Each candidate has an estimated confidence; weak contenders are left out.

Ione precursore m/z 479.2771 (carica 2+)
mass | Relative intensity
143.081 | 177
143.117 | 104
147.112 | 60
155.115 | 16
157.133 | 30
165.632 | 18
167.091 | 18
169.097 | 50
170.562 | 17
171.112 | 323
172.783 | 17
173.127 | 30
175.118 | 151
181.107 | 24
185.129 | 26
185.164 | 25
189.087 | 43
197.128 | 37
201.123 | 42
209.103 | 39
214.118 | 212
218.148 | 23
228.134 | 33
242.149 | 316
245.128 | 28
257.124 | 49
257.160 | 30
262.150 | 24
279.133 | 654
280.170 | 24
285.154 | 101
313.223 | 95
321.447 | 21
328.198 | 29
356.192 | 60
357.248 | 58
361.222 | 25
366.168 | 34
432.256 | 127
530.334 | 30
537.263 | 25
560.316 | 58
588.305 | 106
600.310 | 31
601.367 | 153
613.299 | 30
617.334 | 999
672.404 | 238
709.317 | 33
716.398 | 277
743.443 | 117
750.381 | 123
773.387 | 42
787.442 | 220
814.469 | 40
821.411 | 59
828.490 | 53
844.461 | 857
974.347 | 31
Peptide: IGAVGQAVSR (99%)
PTMs: none; Elemental formula: C40H72N14O13; Theoretical neutral mass: 956.5403 Da; Precursor error: -0.7 ppm; Share of listed intensity explained: 56%; Organism: Homo sapiens; Observed mass: 956.540 Da; Order not shown by the fragments: none
Fragment annotation: 175.118 y1+; 262.150 y2+; 361.222 y3+; 432.256 y4+; 560.316 y5+; 617.334 y6+; 716.398 y7+; 787.442 y8+; 844.461 y9+; 171.112 b2+; 242.149 b3+; 245.128 y2-NH3+; 600.310 y6-NH3+; 143.117 a2+; 228.134 internal GAV; 257.124 internal GQA; 285.154 internal VGQ; 356.192 internal AVGQ

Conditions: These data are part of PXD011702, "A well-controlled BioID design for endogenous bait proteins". The biological material was derived from Homo sapiens. Experimental condition: strain: HCT116; material: cells; treatment: doxorubicin and biotin; dose: doxorubicin 1 µM; biotin 50 µM; time: 24 h; medium: McCoy's 5A with dialyzed FBS; extract: streptavidin enrichment of biotinylated proteins. Proteins were proteolysed with trypsin. The measurements were made on Q Exactive. Where isotope peaks gave a fragment's charge, it was converted to its singly charged m/z.